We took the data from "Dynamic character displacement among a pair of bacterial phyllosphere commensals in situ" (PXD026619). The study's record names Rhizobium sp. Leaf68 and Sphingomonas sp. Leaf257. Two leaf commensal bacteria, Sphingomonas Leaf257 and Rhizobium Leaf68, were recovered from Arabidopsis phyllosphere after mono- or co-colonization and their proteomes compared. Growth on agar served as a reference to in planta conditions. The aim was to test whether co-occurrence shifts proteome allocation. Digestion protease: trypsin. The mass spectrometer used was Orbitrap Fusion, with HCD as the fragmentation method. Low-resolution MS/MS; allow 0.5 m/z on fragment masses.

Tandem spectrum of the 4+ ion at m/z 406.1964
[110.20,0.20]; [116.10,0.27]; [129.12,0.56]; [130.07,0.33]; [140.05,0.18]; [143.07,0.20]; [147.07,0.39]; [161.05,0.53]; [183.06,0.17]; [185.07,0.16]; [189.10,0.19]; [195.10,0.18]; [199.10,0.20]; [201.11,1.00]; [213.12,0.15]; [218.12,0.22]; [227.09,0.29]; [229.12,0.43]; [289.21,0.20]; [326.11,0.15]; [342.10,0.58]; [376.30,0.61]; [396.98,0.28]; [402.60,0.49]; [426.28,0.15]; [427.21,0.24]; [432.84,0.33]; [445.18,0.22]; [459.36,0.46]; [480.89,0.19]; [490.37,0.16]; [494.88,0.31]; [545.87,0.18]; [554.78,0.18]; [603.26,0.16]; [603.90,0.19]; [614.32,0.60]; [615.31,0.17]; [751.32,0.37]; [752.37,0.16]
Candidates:
* VETSPEDIHGMHAAK (99%)
PTMs: none; Precursor error: -0.1 ppm; Matched intensity: 55%; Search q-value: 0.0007; Residues whose order the peaks leave open: V1-E2, T3-S4, G10-M11
Fragment assignments: 110.20 (imm H), 129.12 (y1-H2O+), 147.07 (y1+), 201.11 (a2+), 218.12 (y2+), 229.12 (b2+), 289.21 (y3+), 376.30 (y7++), 402.60 (y11+++), 426.28 (y4+), 427.21 (b8-H2O++), 432.84 (y8++), 490.37 (y9++), 545.87 (y10-H2O++), 554.78 (y10++), 603.26 (y11++), 614.32 (y6+), 751.32 (y7+), 752.37 (y7+ isotope)